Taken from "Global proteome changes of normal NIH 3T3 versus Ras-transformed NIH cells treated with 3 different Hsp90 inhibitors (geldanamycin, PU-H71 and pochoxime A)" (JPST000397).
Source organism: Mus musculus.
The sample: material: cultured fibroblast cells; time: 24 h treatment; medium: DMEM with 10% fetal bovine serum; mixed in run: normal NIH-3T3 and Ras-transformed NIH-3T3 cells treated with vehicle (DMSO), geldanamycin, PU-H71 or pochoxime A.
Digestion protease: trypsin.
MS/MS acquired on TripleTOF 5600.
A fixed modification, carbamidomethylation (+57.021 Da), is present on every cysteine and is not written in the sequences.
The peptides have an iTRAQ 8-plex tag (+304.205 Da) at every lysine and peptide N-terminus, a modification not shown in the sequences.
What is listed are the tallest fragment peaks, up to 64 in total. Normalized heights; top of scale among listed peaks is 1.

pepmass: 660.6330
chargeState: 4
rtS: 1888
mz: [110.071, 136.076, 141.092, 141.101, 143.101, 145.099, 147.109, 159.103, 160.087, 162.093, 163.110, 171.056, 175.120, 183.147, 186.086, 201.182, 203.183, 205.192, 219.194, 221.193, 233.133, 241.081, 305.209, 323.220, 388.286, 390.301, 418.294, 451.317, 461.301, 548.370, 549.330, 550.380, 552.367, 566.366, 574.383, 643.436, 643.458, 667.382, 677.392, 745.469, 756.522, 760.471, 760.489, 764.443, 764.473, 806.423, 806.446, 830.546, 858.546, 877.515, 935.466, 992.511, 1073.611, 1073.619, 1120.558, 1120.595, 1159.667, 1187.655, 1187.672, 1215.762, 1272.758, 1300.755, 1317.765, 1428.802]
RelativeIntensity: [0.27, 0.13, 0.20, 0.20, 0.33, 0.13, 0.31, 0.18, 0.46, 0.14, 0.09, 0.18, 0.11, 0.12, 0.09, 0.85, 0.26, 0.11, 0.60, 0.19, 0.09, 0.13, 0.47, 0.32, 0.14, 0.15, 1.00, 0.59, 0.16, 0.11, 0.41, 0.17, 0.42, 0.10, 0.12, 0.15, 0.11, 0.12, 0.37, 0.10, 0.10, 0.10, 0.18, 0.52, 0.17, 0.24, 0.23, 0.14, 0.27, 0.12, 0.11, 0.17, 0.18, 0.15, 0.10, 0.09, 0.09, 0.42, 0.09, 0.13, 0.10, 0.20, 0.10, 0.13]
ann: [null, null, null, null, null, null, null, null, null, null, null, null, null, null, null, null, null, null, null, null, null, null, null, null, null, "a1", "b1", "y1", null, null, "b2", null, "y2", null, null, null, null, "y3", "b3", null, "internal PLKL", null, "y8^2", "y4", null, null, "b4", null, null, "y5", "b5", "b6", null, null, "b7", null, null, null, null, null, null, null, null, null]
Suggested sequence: IMQEEGQPLKLPDTK (prob. 99%)
Modifications: only the fixed ones
Precursor mass error: -3.9 ppm
Matched intensity: 32%
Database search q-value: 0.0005
Protein match: PAT complex subunit CCDC47 (Ccdc47, Q9D024)
Residues: 342-356
Measured neutral mass: 2638.503 Da
Stretches of unproven order: P8-K10